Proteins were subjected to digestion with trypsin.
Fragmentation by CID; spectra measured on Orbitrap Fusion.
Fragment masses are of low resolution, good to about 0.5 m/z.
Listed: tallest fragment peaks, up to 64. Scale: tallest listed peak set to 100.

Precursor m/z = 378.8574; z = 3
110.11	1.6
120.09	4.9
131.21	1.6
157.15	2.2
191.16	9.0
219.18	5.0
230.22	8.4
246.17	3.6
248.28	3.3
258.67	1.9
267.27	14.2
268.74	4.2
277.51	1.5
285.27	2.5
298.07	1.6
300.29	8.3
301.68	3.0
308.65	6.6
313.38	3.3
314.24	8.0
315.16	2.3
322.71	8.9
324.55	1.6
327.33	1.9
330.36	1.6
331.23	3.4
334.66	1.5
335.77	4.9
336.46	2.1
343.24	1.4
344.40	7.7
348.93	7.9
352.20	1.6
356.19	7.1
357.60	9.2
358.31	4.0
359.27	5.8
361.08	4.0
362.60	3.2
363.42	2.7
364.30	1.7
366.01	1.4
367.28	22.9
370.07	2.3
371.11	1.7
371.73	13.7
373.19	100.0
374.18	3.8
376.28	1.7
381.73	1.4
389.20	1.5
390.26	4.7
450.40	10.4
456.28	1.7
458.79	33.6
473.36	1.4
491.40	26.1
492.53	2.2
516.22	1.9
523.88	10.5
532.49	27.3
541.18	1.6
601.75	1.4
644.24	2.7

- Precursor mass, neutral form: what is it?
  That works out to 1133.550 Da: (m/z − 1.00728) × 3.

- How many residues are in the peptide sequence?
  7 residues.

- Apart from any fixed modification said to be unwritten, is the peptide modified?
  Yes; carbamidomethylation on C4 and a TMT 6/10/11-plex tag on K7.

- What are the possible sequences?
  AFHC[+57.0215]QDK[+229.1629] [0.98]

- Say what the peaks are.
  120.09 -> F immonium; 191.16 -> a2+; 219.18 -> b2+; 322.71 -> b5++; 356.19 -> b3+; 358.31 -> y1-H2O+; 359.27 -> y1-NH3+; 373.19 -> prec-H2O+++; 390.26 -> y4++; 458.79 -> y5++; 491.40 -> y2+; 492.53 -> y2+ isotope; 532.49 -> y6++; 644.24 -> b5+

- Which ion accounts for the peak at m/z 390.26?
  At m/z 390.26 the ion is y4++, which denotes the last 4 residues (CQDK), charge 2+.